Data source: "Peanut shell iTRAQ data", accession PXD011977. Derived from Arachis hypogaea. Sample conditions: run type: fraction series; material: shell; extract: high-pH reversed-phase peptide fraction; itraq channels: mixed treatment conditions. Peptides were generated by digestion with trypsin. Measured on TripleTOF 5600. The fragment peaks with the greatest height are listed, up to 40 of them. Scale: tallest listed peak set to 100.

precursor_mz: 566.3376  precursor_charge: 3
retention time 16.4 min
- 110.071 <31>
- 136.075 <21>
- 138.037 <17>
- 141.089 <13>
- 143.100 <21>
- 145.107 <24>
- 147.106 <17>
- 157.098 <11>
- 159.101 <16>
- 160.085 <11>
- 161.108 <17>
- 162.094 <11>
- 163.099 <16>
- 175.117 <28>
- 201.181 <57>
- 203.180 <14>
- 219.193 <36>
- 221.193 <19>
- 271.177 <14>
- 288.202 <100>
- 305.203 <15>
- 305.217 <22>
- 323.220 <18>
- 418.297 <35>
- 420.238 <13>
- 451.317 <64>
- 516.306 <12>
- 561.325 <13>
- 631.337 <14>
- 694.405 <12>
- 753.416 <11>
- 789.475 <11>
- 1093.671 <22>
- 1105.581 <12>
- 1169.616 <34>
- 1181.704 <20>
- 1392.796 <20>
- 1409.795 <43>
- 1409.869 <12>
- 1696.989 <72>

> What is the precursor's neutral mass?
Take the m/z, subtract 1.00728, multiply what remains by 3, and you get 1695.991 Da.

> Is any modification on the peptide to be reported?
Yes, the peptide bears an iTRAQ 8-plex tag on the N-terminus and an iTRAQ 8-plex tag on K3.

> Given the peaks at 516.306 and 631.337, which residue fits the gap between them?
The gap comes to 115.031. The residue that fits is aspartate (D), residue mass 115.027.

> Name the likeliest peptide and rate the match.
(+304.21)-LTK(+304.21)DDIDIR
Confidence: 0.99
Not ruled out: none found

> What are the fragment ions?
175.12  y1 +R
288.20  y2 +I
516.31  y4 +ID
631.34  y5 +D
418.30  b1 +(+304.21)-L
1181.70  b5
1409.80  b7 +ID
271.18  y2-NH3
1392.80  b7-NH3
1696.99  precursor

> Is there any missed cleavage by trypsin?
1 missed, following K3.